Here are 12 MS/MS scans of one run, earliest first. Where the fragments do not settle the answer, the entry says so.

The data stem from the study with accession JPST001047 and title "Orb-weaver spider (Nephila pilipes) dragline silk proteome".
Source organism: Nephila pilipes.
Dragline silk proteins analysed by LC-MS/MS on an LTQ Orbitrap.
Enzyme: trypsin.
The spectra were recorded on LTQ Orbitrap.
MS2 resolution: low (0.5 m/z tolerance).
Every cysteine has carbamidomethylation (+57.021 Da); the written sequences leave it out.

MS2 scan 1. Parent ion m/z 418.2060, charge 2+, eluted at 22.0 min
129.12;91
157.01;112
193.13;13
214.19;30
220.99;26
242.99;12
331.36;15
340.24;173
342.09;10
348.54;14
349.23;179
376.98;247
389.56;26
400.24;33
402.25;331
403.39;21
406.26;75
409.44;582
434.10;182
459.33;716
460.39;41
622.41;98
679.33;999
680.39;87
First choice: GVGYGP[+15.9949]GGR
Reliability: medium
Lower-ranked matches: none
Marked peaks:
129.12;91 (a2)
157.01;112 (b2)
193.13;13 (?)
214.19;30 (?)
220.99;26 (?)
242.99;12 (?)
331.36;15 (?)
340.24;173 (y7++)
342.09;10 (?)
348.54;14 (?)
349.23;179 (a4)
376.98;247 (b4)
389.56;26 (y8++)
400.24;33 (?)
402.25;331 (y4)
403.39;21 (y4 iso1)
406.26;75 (a5)
409.44;582 (parent-H2O++)
434.10;182 (b5)
459.33;716 (y5)
460.39;41 (y5 iso1)
622.41;98 (y6)
679.33;999 (y7)
680.39;87 (y7 iso1)

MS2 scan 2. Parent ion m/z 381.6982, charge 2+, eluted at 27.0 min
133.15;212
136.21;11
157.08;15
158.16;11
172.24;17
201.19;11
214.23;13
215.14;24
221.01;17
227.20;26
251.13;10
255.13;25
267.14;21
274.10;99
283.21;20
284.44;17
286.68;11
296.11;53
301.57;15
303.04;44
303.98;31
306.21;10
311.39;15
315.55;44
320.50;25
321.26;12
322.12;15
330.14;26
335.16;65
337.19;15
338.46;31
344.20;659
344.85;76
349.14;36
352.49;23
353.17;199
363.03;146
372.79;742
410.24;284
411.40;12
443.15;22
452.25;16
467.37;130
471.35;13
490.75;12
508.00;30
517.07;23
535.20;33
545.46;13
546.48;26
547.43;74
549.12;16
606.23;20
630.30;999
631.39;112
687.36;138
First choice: RGPVGYGG
Reliability: high
Lower-ranked matches: none
Chemical formula: C33H51N11O10
Calculated monoisotopic mass: 761.3820 Da
Backbone bonds with an ion: 4 of 7
From protein: Major ampullate spidroin 3B variant 1 (MaSp3B1, A0A8X6QY90)
Marked peaks:
133.15;212 (y2)
136.21;11 (?)
157.08;15 (?)
158.16;11 (?)
172.24;17 (?)
201.19;11 (?)
214.23;13 (?)
215.14;24 (?)
221.01;17 (?)
227.20;26 (?)
251.13;10 (?)
255.13;25 (?)
267.14;21 (?)
274.10;99 (?)
283.21;20 (a3)
284.44;17 (?)
286.68;11 (?)
296.11;53 (y3)
301.57;15 (?)
303.04;44 (?)
303.98;31 (?)
306.21;10 (?)
311.39;15 (?)
315.55;44 (?)
320.50;25 (?)
321.26;12 (?)
322.12;15 (?)
330.14;26 (?)
335.16;65 (?)
337.19;15 (?)
338.46;31 (?)
344.20;659 (b7++)
344.85;76 (?)
349.14;36 (?)
352.49;23 (?)
353.17;199 (y4)
363.03;146 (?)
372.79;742 (parent-H2O++)
410.24;284 (b4)
411.40;12 (b4 iso1)
443.15;22 (?)
452.25;16 (?)
467.37;130 (b5)
471.35;13 (?)
490.75;12 (?)
508.00;30 (?)
517.07;23 (?)
535.20;33 (?)
545.46;13 (?)
546.48;26 (?)
547.43;74 (?)
549.12;16 (?)
606.23;20 (?)
630.30;999 (b6)
631.39;112 (b6 iso1)
687.36;138 (b7)

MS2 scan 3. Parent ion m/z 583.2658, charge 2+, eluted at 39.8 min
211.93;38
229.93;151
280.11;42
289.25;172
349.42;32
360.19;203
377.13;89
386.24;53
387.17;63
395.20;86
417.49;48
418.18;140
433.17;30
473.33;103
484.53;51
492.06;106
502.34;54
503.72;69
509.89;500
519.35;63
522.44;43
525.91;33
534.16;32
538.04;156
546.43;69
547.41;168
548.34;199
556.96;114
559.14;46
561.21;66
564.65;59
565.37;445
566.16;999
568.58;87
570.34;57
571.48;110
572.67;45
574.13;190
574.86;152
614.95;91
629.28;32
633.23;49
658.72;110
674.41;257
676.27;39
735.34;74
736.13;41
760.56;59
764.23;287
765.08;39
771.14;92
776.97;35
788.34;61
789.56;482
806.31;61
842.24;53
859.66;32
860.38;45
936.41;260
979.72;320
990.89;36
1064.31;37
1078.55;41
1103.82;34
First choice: N[+0.9840]NFDSNLANR
Reliability: low
Lower-ranked matches: NN[+0.9840]FDSNLANR [low]
Same sequence; the site is what is uncertain.
From protein: Uncharacterized protein (AVEN_10361_1, A0A8X6T7G4)
Marked peaks under the best match:
211.93;38 (b2-H2O)
229.93;151 (b2)
280.11;42 (?)
289.25;172 (y2)
349.42;32 (?)
360.19;203 (y3 or b3-NH3)
377.13;89 (b3)
386.24;53 (?)
387.17;63 (?)
395.20;86 (y7++)
417.49;48 (?)
418.18;140 (?)
433.17;30 (?)
473.33;103 (y4)
484.53;51 (?)
492.06;106 (b4)
502.34;54 (?)
503.72;69 (?)
509.89;500 (?)
519.35;63 (?)
522.44;43 (?)
525.91;33 (y9++)
534.16;32 (?)
538.04;156 (?)
546.43;69 (?)
547.41;168 (?)
548.34;199 (?)
556.96;114 (?)
559.14;46 (?)
561.21;66 (b5-H2O)
564.65;59 (?)
565.37;445 (?)
566.16;999 (?)
568.58;87 (?)
570.34;57 (y5-NH3)
571.48;110 (?)
572.67;45 (?)
574.13;190 (parent-H2O++)
574.86;152 (?)
614.95;91 (?)
629.28;32 (?)
633.23;49 (?)
658.72;110 (?)
674.41;257 (y6)
676.27;39 (b6-NH3)
735.34;74 (?)
736.13;41 (?)
760.56;59 (?)
764.23;287 (?)
765.08;39 (?)
771.14;92 (?)
776.97;35 (?)
788.34;61 (b7-H2O)
789.56;482 (y7)
806.31;61 (b7)
842.24;53 (?)
859.66;32 (?)
860.38;45 (b8-NH3)
936.41;260 (y8)
979.72;320 (?)
990.89;36 (?)
1064.31;37 (?)
1078.55;41 (?)
1103.82;34 (?)

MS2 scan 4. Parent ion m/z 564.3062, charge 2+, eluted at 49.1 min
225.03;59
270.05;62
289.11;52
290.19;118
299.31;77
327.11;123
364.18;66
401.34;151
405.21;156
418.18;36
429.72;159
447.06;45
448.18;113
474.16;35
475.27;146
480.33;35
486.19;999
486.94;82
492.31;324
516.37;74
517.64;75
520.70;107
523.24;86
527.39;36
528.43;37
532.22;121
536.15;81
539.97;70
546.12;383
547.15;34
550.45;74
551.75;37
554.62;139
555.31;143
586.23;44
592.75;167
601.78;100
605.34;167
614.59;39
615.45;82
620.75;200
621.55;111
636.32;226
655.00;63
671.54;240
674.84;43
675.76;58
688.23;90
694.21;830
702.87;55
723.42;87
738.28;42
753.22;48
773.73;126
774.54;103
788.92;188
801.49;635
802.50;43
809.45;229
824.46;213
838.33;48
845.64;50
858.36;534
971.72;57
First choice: GVLGPVISN[+0.9840]DR
Reliability: high
Lower-ranked matches: none
Chemical formula: C48H82N14O17
Calculated monoisotopic mass: 1126.5982 Da
Backbone bonds with an ion: 8 of 10
From protein: Spider venom protein (NPIL_275751, A0A8X6U5C5)
Marked peaks:
225.03;59 (?)
270.05;62 (b3)
289.11;52 (?)
290.19;118 (y2)
299.31;77 (a4)
327.11;123 (b4)
364.18;66 (?)
401.34;151 (y7++)
405.21;156 (y3)
418.18;36 (?)
429.72;159 (y8++)
447.06;45 (?)
448.18;113 (?)
474.16;35 (y4-H2O)
475.27;146 (y4-NH3)
480.33;35 (?)
486.19;999 (y9++)
486.94;82 (?)
492.31;324 (y4)
516.37;74 (?)
517.64;75 (?)
520.70;107 (?)
523.24;86 (b6)
527.39;36 (?)
528.43;37 (?)
532.22;121 (?)
536.15;81 (y10++)
539.97;70 (?)
546.12;383 (?)
547.15;34 (?)
550.45;74 (?)
551.75;37 (?)
554.62;139 (?)
555.31;143 (parent-H2O++)
586.23;44 (?)
592.75;167 (?)
601.78;100 (?)
605.34;167 (y5)
614.59;39 (?)
615.45;82 (?)
620.75;200 (?)
621.55;111 (?)
636.32;226 (b7)
655.00;63 (?)
671.54;240 (?)
674.84;43 (?)
675.76;58 (?)
688.23;90 (?)
694.21;830 (?)
702.87;55 (?)
723.42;87 (b8)
738.28;42 (?)
753.22;48 (?)
773.73;126 (?)
774.54;103 (?)
788.92;188 (?)
801.49;635 (y7)
802.50;43 (y7 iso1)
809.45;229 (?)
824.46;213 (?)
838.33;48 (b9)
845.64;50 (?)
858.36;534 (y8)
971.72;57 (y9)

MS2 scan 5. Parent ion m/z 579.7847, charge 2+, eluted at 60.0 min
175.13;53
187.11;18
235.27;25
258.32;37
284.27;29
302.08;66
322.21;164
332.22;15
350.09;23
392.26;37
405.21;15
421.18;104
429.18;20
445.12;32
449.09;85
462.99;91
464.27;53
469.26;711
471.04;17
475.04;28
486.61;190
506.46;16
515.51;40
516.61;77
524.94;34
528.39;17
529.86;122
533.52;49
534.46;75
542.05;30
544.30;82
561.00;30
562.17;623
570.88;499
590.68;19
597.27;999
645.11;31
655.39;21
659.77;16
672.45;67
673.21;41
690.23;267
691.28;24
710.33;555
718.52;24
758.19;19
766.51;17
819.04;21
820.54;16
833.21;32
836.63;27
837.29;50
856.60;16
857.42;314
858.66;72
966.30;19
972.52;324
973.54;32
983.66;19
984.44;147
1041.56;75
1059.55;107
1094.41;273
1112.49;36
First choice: VSDFLQFM[+15.9949]R
Reliability: high
Lower-ranked matches: none
Chemical formula: C52H79N13O15S
Calculated monoisotopic mass: 1157.5539 Da
Backbone bonds with an ion: 8 of 8
From protein: Uncharacterized protein (NPIL_72661, A0A8X6MMH5)
Marked peaks:
175.13;53 (y1)
187.11;18 (?)
235.27;25 (?)
258.32;37 (?)
284.27;29 (b3-H2O)
302.08;66 (b3)
322.21;164 (y2)
332.22;15 (?)
350.09;23 (?)
392.26;37 (?)
405.21;15 (?)
421.18;104 (a4)
429.18;20 (?)
445.12;32 (?)
449.09;85 (b4)
462.99;91 (?)
464.27;53 (?)
469.26;711 (y3)
471.04;17 (?)
475.04;28 (?)
486.61;190 (y7++)
506.46;16 (?)
515.51;40 (?)
516.61;77 (?)
524.94;34 (?)
528.39;17 (?)
529.86;122 (?)
533.52;49 (?)
534.46;75 (?)
542.05;30 (?)
544.30;82 (b5-H2O)
561.00;30 (?)
562.17;623 (b5)
570.88;499 (parent-H2O++)
590.68;19 (?)
597.27;999 (y4)
645.11;31 (?)
655.39;21 (?)
659.77;16 (?)
672.45;67 (b6-H2O)
673.21;41 (?)
690.23;267 (b6)
691.28;24 (b6 iso1)
710.33;555 (y5)
718.52;24 (?)
758.19;19 (?)
766.51;17 (?)
819.04;21 (?)
820.54;16 (?)
833.21;32 (?)
836.63;27 (?)
837.29;50 (b7)
856.60;16 (?)
857.42;314 (y6)
858.66;72 (?)
966.30;19 (?)
972.52;324 (y7)
973.54;32 (y7 iso1)
983.66;19 (?)
984.44;147 (b8)
1041.56;75 (y8-H2O)
1059.55;107 (y8)
1094.41;273 (?)
1112.49;36 (?)

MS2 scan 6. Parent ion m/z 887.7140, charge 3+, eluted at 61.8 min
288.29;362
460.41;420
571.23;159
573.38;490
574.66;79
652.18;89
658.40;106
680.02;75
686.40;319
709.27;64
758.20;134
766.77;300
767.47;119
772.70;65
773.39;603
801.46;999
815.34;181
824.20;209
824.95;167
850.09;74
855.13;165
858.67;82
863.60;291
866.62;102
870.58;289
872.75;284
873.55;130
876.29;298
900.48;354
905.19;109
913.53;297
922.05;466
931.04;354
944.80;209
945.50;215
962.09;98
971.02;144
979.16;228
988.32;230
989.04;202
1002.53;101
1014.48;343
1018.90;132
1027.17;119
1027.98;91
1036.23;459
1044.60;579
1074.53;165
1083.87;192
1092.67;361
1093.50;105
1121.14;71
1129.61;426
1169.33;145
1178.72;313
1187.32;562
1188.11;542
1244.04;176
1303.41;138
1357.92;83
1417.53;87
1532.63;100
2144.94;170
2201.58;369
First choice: GRDNQSDN[+0.9840]GQDDNDN[+0.9840]NVDILGDLR
Reliability: fairly high
Lower-ranked matches: GRDNQSDN[+0.9840]GQDDNDNN[+0.9840]VDILGDLR [very low]
Same sequence; the site is what is uncertain.
Chemical formula: C102H161N35O49
Calculated monoisotopic mass: 2660.1182 Da
Backbone bonds with an ion: 15 of 23
From protein: Uncharacterized protein (NPIL_72661, A0A8X6MMH5)
Marked peaks under the best match:
288.29;362 (y2)
460.41;420 (y4)
571.23;159 (b5)
573.38;490 (y5)
574.66;79 (?)
652.18;89 (b12++)
658.40;106 (b6)
680.02;75 (y12++)
686.40;319 (y6)
709.27;64 (b13++)
758.20;134 (b14-H2O++ or b14-NH3++)
766.77;300 (b14++)
767.47;119 (?)
772.70;65 (?)
773.39;603 (b7)
801.46;999 (y7)
815.34;181 (b15-H2O++)
824.20;209 (b15++)
824.95;167 (?)
850.09;74 (y15-H2O++)
855.13;165 (?)
858.67;82 (y15++)
863.60;291 (?)
866.62;102 (?)
870.58;289 (?)
872.75;284 (b16-H2O++ or b16-NH3++)
873.55;130 (?)
876.29;298 (?)
900.48;354 (y8)
905.19;109 (?)
913.53;297 (?)
922.05;466 (b17-H2O++)
931.04;354 (b17++)
944.80;209 (y17++)
945.50;215 (?)
962.09;98 (?)
971.02;144 (?)
979.16;228 (?)
988.32;230 (b18++)
989.04;202 (?)
1002.53;101 (y18++)
1014.48;343 (y9)
1018.90;132 (?)
1027.17;119 (?)
1027.98;91 (?)
1036.23;459 (?)
1044.60;579 (b19++)
1074.53;165 (?)
1083.87;192 (?)
1092.67;361 (b20-H2O++)
1093.50;105 (?)
1121.14;71 (b21-H2O++)
1129.61;426 (y10)
1169.33;145 (?)
1178.72;313 (b22-H2O++)
1187.32;562 (b22++)
1188.11;542 (?)
1244.04;176 (b23++)
1303.41;138 (b12)
1357.92;83 (?)
1417.53;87 (b13)
1532.63;100 (b14)
2144.94;170 (?)
2201.58;369 (?)

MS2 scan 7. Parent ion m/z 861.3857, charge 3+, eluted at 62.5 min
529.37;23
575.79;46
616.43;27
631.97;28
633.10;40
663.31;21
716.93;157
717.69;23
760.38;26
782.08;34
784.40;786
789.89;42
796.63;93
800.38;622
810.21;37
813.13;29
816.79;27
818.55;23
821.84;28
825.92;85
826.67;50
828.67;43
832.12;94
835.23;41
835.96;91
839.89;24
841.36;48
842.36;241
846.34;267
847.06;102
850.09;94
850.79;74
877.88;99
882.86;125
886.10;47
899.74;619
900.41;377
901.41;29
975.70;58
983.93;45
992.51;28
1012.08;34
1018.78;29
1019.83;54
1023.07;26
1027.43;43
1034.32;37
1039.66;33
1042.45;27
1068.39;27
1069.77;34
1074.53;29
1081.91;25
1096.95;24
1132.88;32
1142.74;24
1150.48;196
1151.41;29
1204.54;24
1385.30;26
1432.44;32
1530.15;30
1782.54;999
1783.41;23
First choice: CRNPAYCDIPCYLVP[+15.9949]ASPCPR
Reliability: very low
Lower-ranked matches: none
Marked peaks:
529.37;23 (y4)
575.79;46 (b9++)
616.43;27 (y5)
631.97;28 (?)
633.10;40 (?)
663.31;21 (?)
716.93;157 (y12++)
717.69;23 (?)
760.38;26 (?)
782.08;34 (?)
784.40;786 (?)
789.89;42 (?)
796.63;93 (?)
800.38;622 (y7)
810.21;37 (?)
813.13;29 (?)
816.79;27 (?)
818.55;23 (?)
821.84;28 (?)
825.92;85 (?)
826.67;50 (?)
828.67;43 (?)
832.12;94 (?)
835.23;41 (?)
835.96;91 (?)
839.89;24 (?)
841.36;48 (?)
842.36;241 (b13++)
846.34;267 (?)
847.06;102 (?)
850.09;94 (?)
850.79;74 (?)
877.88;99 (?)
882.86;125 (b14-H2O++)
886.10;47 (?)
899.74;619 (y8)
900.41;377 (?)
901.41;29 (?)
975.70;58 (?)
983.93;45 (?)
992.51;28 (y16++)
1012.08;34 (?)
1018.78;29 (?)
1019.83;54 (?)
1023.07;26 (?)
1027.43;43 (b17++)
1034.32;37 (?)
1039.66;33 (?)
1042.45;27 (?)
1068.39;27 (?)
1069.77;34 (?)
1074.53;29 (?)
1081.91;25 (?)
1096.95;24 (?)
1132.88;32 (?)
1142.74;24 (?)
1150.48;196 (b9)
1151.41;29 (b9 iso1)
1204.54;24 (b20++)
1385.30;26 (?)
1432.44;32 (?)
1530.15;30 (?)
1782.54;999 (b14)
1783.41;23 (b14 iso1)

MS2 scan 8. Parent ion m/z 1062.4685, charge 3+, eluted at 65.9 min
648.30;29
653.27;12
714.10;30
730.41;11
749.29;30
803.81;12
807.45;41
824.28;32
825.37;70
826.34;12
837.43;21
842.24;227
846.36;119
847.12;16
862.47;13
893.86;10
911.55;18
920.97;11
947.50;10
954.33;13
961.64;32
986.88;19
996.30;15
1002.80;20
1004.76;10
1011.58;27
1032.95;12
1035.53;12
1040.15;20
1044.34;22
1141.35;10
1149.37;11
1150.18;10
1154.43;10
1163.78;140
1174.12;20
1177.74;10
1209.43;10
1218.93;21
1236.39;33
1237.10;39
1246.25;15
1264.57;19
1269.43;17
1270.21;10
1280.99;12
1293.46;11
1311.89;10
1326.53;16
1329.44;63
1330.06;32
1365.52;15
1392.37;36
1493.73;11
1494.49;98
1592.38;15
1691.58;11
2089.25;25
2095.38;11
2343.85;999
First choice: QNN[+0.9840]GIWQPPQNSEPQDSSLSDLTNDDER
Reliability: low
Lower-ranked matches: Q[+0.9840]NNGIWQPPQNSEPQDSSLSDLTNDDER [very low]; QN[+0.9840]NGIWQPPQNSEPQDSSLSDLTNDDER [very low]
Same sequence; the site is what is uncertain.
From protein: Tubuliform egg casing silk strands structural domain-containing protein (NPIL_571941, A0A8X6MY14)
Marked peaks under the best match:
648.30;29 (y5)
653.27;12 (?)
714.10;30 (b6)
730.41;11 (?)
749.29;30 (y6)
803.81;12 (?)
807.45;41 (?)
824.28;32 (b7-H2O)
825.37;70 (b7-NH3)
826.34;12 (b7-NH3 iso1)
837.43;21 (y15-H2O++)
842.24;227 (b7)
846.36;119 (y15++)
847.12;16 (?)
862.47;13 (?)
893.86;10 (?)
911.55;18 (?)
920.97;11 (?)
947.50;10 (?)
954.33;13 (?)
961.64;32 (b17++)
986.88;19 (?)
996.30;15 (?)
1002.80;20 (?)
1004.76;10 (?)
1011.58;27 (y18++)
1032.95;12 (?)
1035.53;12 (?)
1040.15;20 (?)
1044.34;22 (?)
1141.35;10 (?)
1149.37;11 (?)
1150.18;10 (?)
1154.43;10 (?)
1163.78;140 (y21-H2O++ or y21-NH3++)
1174.12;20 (?)
1177.74;10 (?)
1209.43;10 (?)
1218.93;21 (b22++)
1236.39;33 (y22++)
1237.10;39 (?)
1246.25;15 (?)
1264.57;19 (?)
1269.43;17 (?)
1270.21;10 (?)
1280.99;12 (?)
1293.46;11 (?)
1311.89;10 (?)
1326.53;16 (?)
1329.44;63 (y23++)
1330.06;32 (?)
1365.52;15 (?)
1392.37;36 (?)
1493.73;11 (?)
1494.49;98 (b13)
1592.38;15 (?)
1691.58;11 (y15)
2089.25;25 (?)
2095.38;11 (?)
2343.85;999 (y21)

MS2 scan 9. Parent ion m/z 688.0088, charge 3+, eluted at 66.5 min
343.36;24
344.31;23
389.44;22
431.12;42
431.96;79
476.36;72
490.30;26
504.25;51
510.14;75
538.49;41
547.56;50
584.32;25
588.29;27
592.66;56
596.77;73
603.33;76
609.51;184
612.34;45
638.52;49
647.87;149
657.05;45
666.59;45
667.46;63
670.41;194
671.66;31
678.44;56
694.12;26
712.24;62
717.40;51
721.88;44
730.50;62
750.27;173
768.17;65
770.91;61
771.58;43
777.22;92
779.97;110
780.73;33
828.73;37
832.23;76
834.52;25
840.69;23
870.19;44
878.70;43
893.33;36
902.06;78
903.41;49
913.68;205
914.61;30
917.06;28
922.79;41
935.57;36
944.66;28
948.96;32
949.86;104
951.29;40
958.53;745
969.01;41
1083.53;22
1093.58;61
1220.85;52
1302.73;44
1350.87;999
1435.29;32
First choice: AFYQTTGTVNTQFVDEIK
Reliability: high
Lower-ranked matches: none
Chemical formula: C93H140N22O31
Calculated monoisotopic mass: 2061.0055 Da
Backbone bonds with an ion: 10 of 17
From protein: Major ampullate spidroin 1D variant 1 (MaSp1D1, A0A8X6QZ34)
Marked peaks:
343.36;24 (?)
344.31;23 (?)
389.44;22 (?)
431.12;42 (?)
431.96;79 (?)
476.36;72 (?)
490.30;26 (?)
504.25;51 (y4)
510.14;75 (b4)
538.49;41 (?)
547.56;50 (?)
584.32;25 (?)
588.29;27 (?)
592.66;56 (?)
596.77;73 (y10++)
603.33;76 (y5)
609.51;184 (?)
612.34;45 (?)
638.52;49 (?)
647.87;149 (?)
657.05;45 (?)
666.59;45 (?)
667.46;63 (?)
670.41;194 (?)
671.66;31 (?)
678.44;56 (?)
694.12;26 (?)
712.24;62 (b6)
717.40;51 (?)
721.88;44 (?)
730.50;62 (b13++)
750.27;173 (y6)
768.17;65 (?)
770.91;61 (?)
771.58;43 (?)
777.22;92 (y14++)
779.97;110 (b14++)
780.73;33 (?)
828.73;37 (?)
832.23;76 (?)
834.52;25 (?)
840.69;23 (?)
870.19;44 (?)
878.70;43 (?)
893.33;36 (?)
902.06;78 (b16++)
903.41;49 (?)
913.68;205 (y16-H2O++)
914.61;30 (?)
917.06;28 (?)
922.79;41 (?)
935.57;36 (?)
944.66;28 (?)
948.96;32 (?)
949.86;104 (b17-H2O++ or b17-NH3++)
951.29;40 (?)
958.53;745 (b17++)
969.01;41 (?)
1083.53;22 (b10)
1093.58;61 (y9)
1220.85;52 (?)
1302.73;44 (?)
1350.87;999 (y12)
1435.29;32 (?)

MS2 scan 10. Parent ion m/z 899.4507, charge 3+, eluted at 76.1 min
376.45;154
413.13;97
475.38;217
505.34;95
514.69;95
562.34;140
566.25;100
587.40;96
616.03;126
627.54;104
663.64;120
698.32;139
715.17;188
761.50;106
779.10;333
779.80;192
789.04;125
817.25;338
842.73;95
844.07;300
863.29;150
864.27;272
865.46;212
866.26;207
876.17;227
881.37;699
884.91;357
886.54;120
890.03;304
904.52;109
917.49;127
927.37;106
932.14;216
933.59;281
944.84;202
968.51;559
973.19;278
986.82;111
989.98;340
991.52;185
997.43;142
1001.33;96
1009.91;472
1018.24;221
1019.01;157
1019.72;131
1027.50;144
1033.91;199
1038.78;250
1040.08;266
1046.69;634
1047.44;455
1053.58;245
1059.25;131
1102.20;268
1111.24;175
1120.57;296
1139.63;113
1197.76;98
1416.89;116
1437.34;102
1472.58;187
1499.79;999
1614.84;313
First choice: no reliable match

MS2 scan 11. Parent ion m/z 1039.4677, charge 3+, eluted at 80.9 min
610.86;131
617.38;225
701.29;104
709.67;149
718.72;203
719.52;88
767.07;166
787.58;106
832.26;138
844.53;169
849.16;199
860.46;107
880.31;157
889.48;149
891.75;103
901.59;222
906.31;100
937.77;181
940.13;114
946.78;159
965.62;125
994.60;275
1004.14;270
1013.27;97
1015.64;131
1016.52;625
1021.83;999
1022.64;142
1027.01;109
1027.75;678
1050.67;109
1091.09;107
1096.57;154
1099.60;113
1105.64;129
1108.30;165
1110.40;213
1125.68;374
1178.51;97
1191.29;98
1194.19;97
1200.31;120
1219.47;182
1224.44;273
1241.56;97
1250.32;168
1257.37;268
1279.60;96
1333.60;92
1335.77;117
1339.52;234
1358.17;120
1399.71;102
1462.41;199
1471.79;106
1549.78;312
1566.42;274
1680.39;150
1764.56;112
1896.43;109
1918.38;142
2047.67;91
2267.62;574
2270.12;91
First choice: GFN[+0.9840]GGGLNMGGFDNGGLNTDGFN[+0.9840]GGGLNTGGLR
Reliability: low
Lower-ranked matches: GFNGGGLN[+0.9840]MGGFDNGGLNTDGFN[+0.9840]GGGLNTGGLR [very low]; GFNGGGLNMGGFDN[+0.9840]GGLNTDGFN[+0.9840]GGGLNTGGLR [very low]
Same sequence; the site is what is uncertain.
From protein: Uncharacterized protein (NPIL_72661, A0A8X6MMH5)
Marked peaks under the best match:
610.86;131 (y13++)
617.38;225 (y6)
701.29;104 (b8-NH3)
709.67;149 (?)
718.72;203 (?)
719.52;88 (?)
767.07;166 (y16-H2O++)
787.58;106 (y8)
832.26;138 (?)
844.53;169 (y9)
849.16;199 (b9)
860.46;107 (?)
880.31;157 (?)
889.48;149 (y19++ or b10-NH3)
891.75;103 (b19++)
901.59;222 (y10)
906.31;100 (b10)
937.77;181 (?)
940.13;114 (b20-H2O++)
946.78;159 (y20++)
965.62;125 (?)
994.60;275 (?)
1004.14;270 (y21++)
1013.27;97 (?)
1015.64;131 (?)
1016.52;625 (y11)
1021.83;999 (?)
1022.64;142 (?)
1027.01;109 (?)
1027.75;678 (?)
1050.67;109 (?)
1091.09;107 (?)
1096.57;154 (?)
1099.60;113 (b23-H2O++)
1105.64;129 (?)
1108.30;165 (b23++)
1110.40;213 (b12)
1125.68;374 (y24-H2O++)
1178.51;97 (?)
1191.29;98 (?)
1194.19;97 (b26++)
1200.31;120 (y25++)
1219.47;182 (?)
1224.44;273 (?)
1241.56;97 (b27-H2O++)
1250.32;168 (?)
1257.37;268 (y26++)
1279.60;96 (?)
1333.60;92 (?)
1335.77;117 (y14)
1339.52;234 (b14)
1358.17;120 (b29++)
1399.71;102 (?)
1462.41;199 (?)
1471.79;106 (b32++)
1549.78;312 (?)
1566.42;274 (?)
1680.39;150 (?)
1764.56;112 (?)
1896.43;109 (?)
1918.38;142 (?)
2047.67;91 (?)
2267.62;574 (?)
2270.12;91 (?)

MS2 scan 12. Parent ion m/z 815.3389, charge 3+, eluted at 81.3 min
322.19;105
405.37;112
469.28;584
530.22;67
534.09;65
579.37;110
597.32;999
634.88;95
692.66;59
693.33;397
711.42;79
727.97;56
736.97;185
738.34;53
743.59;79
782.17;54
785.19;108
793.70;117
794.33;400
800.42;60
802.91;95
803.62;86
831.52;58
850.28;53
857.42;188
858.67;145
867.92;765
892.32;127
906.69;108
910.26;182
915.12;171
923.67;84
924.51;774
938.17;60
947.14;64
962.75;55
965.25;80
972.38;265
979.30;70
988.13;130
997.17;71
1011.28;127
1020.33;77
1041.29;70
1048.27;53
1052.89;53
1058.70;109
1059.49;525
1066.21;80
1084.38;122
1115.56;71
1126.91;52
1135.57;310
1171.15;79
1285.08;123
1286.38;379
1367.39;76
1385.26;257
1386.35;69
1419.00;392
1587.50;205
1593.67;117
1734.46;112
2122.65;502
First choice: TN[+0.9840]GFMDDQSSSDVSDFLQFM[+15.9949]R
Reliability: fairly high
Lower-ranked matches: none
Chemical formula: C102H150N26O40S2
Calculated monoisotopic mass: 2442.9944 Da
Backbone bonds with an ion: 14 of 20
From protein: Uncharacterized protein (NPIL_72661, A0A8X6MMH5)
Marked peaks:
322.19;105 (y2)
405.37;112 (?)
469.28;584 (y3)
530.22;67 (y8++)
534.09;65 (?)
579.37;110 (?)
597.32;999 (y4)
634.88;95 (b12-H2O++)
692.66;59 (?)
693.33;397 (b13++)
711.42;79 (?)
727.97;56 (?)
736.97;185 (b14++)
738.34;53 (?)
743.59;79 (?)
782.17;54 (b7)
785.19;108 (b15-H2O++)
793.70;117 (?)
794.33;400 (b15++)
800.42;60 (?)
802.91;95 (?)
803.62;86 (?)
831.52;58 (?)
850.28;53 (?)
857.42;188 (y6)
858.67;145 (b16-H2O++)
867.92;765 (b16++)
892.32;127 (b8-H2O)
906.69;108 (?)
910.26;182 (b8)
915.12;171 (?)
923.67;84 (?)
924.51;774 (b17++)
938.17;60 (?)
947.14;64 (y16++)
962.75;55 (?)
965.25;80 (?)
972.38;265 (y7)
979.30;70 (?)
988.13;130 (b18++)
997.17;71 (b9)
1011.28;127 (?)
1020.33;77 (?)
1041.29;70 (?)
1048.27;53 (?)
1052.89;53 (b19-H2O++)
1058.70;109 (?)
1059.49;525 (y8)
1066.21;80 (?)
1084.38;122 (b10)
1115.56;71 (?)
1126.91;52 (?)
1135.57;310 (b20++)
1171.15;79 (?)
1285.08;123 (?)
1286.38;379 (b12)
1367.39;76 (b13-H2O)
1385.26;257 (?)
1386.35;69 (?)
1419.00;392 (?)
1587.50;205 (b15)
1593.67;117 (?)
1734.46;112 (b16)
2122.65;502 (b19)